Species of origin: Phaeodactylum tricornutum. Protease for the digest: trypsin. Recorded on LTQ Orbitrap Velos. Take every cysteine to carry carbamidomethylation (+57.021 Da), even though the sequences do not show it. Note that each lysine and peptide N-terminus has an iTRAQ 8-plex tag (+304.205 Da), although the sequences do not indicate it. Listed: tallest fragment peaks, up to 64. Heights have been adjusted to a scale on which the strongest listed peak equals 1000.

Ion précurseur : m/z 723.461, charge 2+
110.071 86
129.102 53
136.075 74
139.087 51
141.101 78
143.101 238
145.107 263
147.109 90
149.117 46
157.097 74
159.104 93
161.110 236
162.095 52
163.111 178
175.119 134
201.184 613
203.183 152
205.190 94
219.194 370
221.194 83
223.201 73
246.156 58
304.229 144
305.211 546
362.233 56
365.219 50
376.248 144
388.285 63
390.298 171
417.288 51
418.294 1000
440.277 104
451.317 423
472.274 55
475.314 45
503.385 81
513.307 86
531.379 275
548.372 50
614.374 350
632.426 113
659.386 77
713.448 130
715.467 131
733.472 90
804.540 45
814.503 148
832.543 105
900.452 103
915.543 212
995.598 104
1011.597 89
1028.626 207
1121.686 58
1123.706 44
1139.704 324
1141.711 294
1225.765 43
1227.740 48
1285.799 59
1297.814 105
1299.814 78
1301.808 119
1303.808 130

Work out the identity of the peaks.
451.317 [y1 +K], 614.374 [y2 +Y], 713.448 [y3 +V], 915.543 [y5 +TT], 1028.626 [y6 +L], 418.294 [b1 +L], 531.379 [b2 +L], 632.426 [b3 +T], 733.472 [b4 +T], 832.543 [b5 +V], 995.598 [b6 +Y], 1011.597 [y6-NH3], 715.467 [b4-H2O], 390.298 [a1], 503.385 [a2], 136.075 [Imm-Y], 305.211 [intact tag]

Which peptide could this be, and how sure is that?
LLTTVYK [0.99]